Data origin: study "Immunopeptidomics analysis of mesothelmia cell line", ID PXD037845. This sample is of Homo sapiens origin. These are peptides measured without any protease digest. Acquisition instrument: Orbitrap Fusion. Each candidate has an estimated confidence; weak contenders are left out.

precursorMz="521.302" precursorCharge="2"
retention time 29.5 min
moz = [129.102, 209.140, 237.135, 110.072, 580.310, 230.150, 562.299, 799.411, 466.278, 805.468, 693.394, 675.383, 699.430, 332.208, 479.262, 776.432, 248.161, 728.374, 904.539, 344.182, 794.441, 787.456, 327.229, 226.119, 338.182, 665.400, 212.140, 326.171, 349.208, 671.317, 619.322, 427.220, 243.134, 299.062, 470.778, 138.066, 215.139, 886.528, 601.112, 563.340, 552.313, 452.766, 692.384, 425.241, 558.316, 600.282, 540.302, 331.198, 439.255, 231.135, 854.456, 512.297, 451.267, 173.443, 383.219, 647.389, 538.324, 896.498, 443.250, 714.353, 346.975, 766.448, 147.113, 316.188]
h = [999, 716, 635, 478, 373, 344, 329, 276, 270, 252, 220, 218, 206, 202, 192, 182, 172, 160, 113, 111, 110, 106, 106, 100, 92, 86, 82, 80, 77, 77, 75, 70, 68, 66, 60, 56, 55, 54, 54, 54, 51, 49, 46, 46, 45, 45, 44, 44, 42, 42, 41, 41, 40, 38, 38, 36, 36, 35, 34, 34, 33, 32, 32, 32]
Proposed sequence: HVIETLTKT 99%
Modifications: none; Elemental formula: C46H80N12O15; Monoisotopic mass: 1040.5866 Da; Bonds covered: 7 of 8; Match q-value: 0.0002; Protein: Unconventional myosin-Ic (MYO1C, O00159)
Interpreted peaks: H immonium 110.072; a2 209.140; int. TL 215.139; y2-H2O 230.150; y2-NH3 231.135; b2 237.135; int. IE 243.134; y2 248.161; int. TLT 316.188; int. IET-H2O 326.171; y3-H2O 331.198; b3-H2O 332.208; y6-NH3++ 338.182; int. IET 344.182; y3 349.208; int. VIET 443.250; a4 451.267; b4 479.262; precursor-H2O++ 512.297; a5 552.313; b5-H2O 562.299; y5 563.340; b5 580.310; a6 665.400; b6-H2O 675.383; y6 692.384; b6 693.394; a7 766.448; b7-H2O 776.432; y7-H2O 787.456; b7 794.441; y7 805.468; y8-H2O 886.528; y8 904.539